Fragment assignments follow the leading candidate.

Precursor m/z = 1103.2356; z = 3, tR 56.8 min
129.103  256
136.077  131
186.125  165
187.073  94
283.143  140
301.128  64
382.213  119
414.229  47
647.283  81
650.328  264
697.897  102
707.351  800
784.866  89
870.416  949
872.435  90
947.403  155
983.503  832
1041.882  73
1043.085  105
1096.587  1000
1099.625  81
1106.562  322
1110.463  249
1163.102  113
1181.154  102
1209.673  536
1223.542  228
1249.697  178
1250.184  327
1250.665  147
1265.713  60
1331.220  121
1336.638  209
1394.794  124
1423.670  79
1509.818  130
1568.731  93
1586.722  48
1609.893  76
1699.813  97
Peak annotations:
m/z 650.328: y6
m/z 707.351: y7 +G
m/z 870.416: y8 +Y
m/z 983.503: y9 +I
m/z 1096.587: y10 +I
m/z 1209.673: y11 +I
m/z 1394.794: y13 +GK
m/z 697.897: y13++
m/z 1509.818: y14 +D
m/z 1043.085: y19++
m/z 1099.625: y20++ +I
m/z 1181.154: y21++ +Y
m/z 1249.697: y22++ +H
m/z 1331.220: y23++ +Y
m/z 187.073: b2 +GE
m/z 647.283: b6
m/z 947.403: b8 +YH
m/z 1110.463: b9 +Y
m/z 1223.542: b10 +I
m/z 1336.638: b11 +I
m/z 1423.670: b12 +S
m/z 1586.722: b13 +Y
m/z 1699.813: b14 +I
m/z 1106.562: b19++
m/z 1163.102: b20++ +I
m/z 1568.731: b13-H2O
m/z 784.866: b13-H2O++
m/z 186.125: internal GK
m/z 136.077: imm(Y)
Proposed sequence: GEMTDLYHYIISYIVDGKIIIYGPAYSGR
Confidence: 0.99
Mods: none
Theoretical neutral mass: 3306.6635 Da
Precursor error: +6.5 ppm
Intensity explained: 84%
Cleavages seen: 18 of 28
Protein match: Pregnancy-specific beta-1-glycoprotein 9 (PSG9, Q00887)
Location: 70-98
Organism: Homo sapiens
Measured neutral mass: 3306.685 Da

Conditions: The sample derives from Homo sapiens. enzyme=trypsin. Fragmented using HCD.